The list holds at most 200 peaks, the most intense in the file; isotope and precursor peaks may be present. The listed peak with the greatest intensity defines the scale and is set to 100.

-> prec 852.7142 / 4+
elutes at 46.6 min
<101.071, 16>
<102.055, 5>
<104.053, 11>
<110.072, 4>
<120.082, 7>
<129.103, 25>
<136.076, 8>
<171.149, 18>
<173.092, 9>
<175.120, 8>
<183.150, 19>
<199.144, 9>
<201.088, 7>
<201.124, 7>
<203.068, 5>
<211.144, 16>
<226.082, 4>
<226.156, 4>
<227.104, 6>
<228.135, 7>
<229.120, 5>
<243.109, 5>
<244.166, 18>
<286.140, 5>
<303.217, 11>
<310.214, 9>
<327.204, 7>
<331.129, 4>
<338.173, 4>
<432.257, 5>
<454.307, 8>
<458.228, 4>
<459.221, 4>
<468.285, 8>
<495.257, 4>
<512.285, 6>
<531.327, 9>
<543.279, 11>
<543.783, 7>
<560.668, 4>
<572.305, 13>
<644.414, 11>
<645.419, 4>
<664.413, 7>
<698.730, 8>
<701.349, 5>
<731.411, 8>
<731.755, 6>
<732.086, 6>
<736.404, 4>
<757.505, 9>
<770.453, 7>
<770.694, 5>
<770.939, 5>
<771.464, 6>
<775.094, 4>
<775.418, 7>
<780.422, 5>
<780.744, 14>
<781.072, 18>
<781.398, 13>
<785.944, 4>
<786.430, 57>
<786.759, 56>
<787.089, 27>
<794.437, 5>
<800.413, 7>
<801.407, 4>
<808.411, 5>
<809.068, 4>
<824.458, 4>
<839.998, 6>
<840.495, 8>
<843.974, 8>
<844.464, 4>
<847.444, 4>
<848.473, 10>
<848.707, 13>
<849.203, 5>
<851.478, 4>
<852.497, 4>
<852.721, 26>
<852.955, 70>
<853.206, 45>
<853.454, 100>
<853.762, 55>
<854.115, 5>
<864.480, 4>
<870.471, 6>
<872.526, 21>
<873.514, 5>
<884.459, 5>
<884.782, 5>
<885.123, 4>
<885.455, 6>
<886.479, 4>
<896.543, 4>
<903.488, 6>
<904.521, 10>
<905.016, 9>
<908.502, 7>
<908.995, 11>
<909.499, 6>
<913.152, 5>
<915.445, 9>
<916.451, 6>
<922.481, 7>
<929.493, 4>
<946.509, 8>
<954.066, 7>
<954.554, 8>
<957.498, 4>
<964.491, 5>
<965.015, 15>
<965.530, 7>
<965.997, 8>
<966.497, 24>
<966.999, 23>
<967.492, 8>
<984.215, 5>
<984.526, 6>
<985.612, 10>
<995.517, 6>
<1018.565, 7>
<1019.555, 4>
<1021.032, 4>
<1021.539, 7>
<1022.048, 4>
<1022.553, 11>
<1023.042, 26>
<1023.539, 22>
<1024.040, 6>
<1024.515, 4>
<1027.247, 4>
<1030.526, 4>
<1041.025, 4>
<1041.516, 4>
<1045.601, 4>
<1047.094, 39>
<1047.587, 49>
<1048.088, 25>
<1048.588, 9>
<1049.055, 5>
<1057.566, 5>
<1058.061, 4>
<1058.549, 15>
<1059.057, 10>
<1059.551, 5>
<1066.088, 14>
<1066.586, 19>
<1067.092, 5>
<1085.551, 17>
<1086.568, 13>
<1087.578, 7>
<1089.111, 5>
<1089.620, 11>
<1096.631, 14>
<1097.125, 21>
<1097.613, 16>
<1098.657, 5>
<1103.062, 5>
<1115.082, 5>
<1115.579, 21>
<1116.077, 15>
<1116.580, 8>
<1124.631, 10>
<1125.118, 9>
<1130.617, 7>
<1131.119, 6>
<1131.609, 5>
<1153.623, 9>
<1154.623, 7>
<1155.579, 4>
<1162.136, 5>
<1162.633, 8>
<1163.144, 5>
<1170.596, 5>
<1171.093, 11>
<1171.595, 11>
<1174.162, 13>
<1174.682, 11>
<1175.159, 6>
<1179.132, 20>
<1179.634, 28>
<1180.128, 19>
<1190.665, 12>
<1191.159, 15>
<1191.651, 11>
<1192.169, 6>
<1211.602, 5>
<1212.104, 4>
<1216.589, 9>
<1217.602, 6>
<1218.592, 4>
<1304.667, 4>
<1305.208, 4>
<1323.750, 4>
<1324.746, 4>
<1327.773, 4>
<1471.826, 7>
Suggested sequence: DSQKIEVDLGMVGEVEHVDTKLIDILVEKR
Conf.: 0.99
Matched intensity: 26%
Bonds covered: 25 of 29
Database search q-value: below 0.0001
Protein match: Acetylglutamate kinase (argB, Q6M154)
Location: 141-170
Species: Methanococcus maripaludis
Fragment annotation:
1047.587,y18++ isotope
1047.094,y18++
1048.088,y18++ 2nd isotope
872.526,y7
1097.125,y19++ isotope
1085.551,b10
101.071,imm. Q
1191.159,y21++ isotope
1096.631,y19++
572.305,b5
1190.665,y21++
104.053,imm. M
1191.651,y21++ 2nd isotope
543.279,b10++
644.414,y5
303.217,y2
985.612,y8
904.521,y15++
1048.588,y18++ 3rd isotope
915.445,b8
531.327,y4
757.505,y6
1216.589,b11
905.016,y15++ isotope
1153.623,y20-NH3++
175.120,y1
840.495,y14++ isotope
1162.633,y20++ isotope
731.411,y19+++
664.413,y11++
954.066,y16++
800.413,b7
1018.565,y17++
543.783,b10++ isotope
839.998,y14++
916.451,b8 isotope
1217.602,b11 isotope
1163.144,y20++ 2nd isotope
701.349,b6
432.257,y3
884.459,b24+++
808.411,b22+++
286.140,int. DLG
203.068,b2
102.055,imm. E
1162.136,y20++
645.419,y5 isotope
459.221,b4
110.072,imm. H
775.094,y20+++
1155.579,b21++
331.129,b3
458.228,b8++

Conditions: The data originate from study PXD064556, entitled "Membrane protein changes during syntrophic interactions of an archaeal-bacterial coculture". Species in the dataset: Nitratidesulfovibrio vulgaris str. Hildenborough and Methanococcus maripaludis S2. Experimental condition: treatment: monoculture; material: whole cells; medium: CCMA medium, anaerobic, 37 °C; time: stationary phase. Protease: trypsin. Data were collected with HCD fragmentation on Orbitrap Exploris 480.